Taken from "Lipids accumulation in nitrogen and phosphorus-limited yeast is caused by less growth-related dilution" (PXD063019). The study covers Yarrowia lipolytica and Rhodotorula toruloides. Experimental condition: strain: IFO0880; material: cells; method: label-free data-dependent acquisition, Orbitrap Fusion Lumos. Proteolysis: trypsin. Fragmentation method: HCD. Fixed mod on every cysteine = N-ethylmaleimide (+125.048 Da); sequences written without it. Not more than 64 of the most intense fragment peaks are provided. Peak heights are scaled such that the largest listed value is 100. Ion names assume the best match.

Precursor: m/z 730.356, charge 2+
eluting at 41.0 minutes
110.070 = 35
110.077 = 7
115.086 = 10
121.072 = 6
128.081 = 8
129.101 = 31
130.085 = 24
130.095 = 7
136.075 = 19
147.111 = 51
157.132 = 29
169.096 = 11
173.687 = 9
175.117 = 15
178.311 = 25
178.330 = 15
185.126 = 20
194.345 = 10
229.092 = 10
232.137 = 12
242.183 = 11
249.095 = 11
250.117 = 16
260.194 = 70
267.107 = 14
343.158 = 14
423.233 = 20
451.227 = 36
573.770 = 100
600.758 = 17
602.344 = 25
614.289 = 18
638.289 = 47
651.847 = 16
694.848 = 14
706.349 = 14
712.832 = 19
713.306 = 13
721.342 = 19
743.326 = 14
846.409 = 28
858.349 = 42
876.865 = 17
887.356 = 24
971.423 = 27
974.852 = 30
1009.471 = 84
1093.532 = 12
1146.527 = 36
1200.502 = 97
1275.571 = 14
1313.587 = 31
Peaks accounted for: 110.070 [immonium H] | 129.101 [y1-H2O] | 130.085 [y1-NH3] | 136.075 [immonium Y] | 147.111 [y1] | 157.132 [a2] | 185.126 [b2] | 242.183 [y2-H2O] | 249.095 [EH-H2O internal] | 260.194 [y2] | 267.107 [EH internal] | 343.158 [DIN internal] | 423.233 [a4] | 451.227 [b4] | 573.770 [y9++] | 600.758 [b10++] | 602.344 [y5] | 614.289 [b5] | 638.289 [y10++] | 721.342 [precursor-H2O++] | 743.326 [b6] | 846.409 [y7] | 858.349 [b7] | 1009.471 [y8] | 1146.527 [y9] | 1200.502 [b10] | 1275.571 [y10] | 1313.587 [b11]
Ranking:
1. ALEHYEDINDIK - secure, 99%
Molecular formula: C64H98N16O23 | Backbone bonds with an ion: 8 of 11 | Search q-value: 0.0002